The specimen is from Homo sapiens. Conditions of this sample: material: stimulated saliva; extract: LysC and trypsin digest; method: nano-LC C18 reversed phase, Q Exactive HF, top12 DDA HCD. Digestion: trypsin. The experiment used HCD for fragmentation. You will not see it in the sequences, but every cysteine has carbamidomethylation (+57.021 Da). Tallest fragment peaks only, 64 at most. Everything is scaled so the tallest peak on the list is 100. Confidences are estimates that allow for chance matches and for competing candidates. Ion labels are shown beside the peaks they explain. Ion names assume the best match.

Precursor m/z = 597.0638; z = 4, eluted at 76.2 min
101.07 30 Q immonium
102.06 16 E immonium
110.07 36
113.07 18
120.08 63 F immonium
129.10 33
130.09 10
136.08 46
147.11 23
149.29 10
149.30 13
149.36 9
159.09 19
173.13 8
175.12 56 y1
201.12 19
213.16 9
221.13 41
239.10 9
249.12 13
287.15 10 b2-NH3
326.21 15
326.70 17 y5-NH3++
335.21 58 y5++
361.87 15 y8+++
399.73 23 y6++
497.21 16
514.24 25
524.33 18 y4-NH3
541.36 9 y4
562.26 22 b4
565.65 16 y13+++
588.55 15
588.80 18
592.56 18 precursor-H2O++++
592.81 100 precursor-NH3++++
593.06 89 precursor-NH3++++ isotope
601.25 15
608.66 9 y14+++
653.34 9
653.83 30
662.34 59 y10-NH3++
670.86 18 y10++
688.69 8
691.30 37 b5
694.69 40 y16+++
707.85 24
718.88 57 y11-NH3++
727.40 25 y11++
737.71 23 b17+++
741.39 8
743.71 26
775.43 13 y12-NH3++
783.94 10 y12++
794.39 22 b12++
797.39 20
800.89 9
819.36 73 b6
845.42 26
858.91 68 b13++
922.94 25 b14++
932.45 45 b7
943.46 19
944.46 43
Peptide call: FREEEQLLQEREEQPLRR
Posterior probability: 99%
Mods: none
Precursor mass error: +2.7 ppm
Share of listed intensity explained: 63%
Backbone bonds with an ion: 11 of 17
Protein: Trichohyalin (TCHH, Q07283)
Location: 1338-1355
Protein's organism: Homo sapiens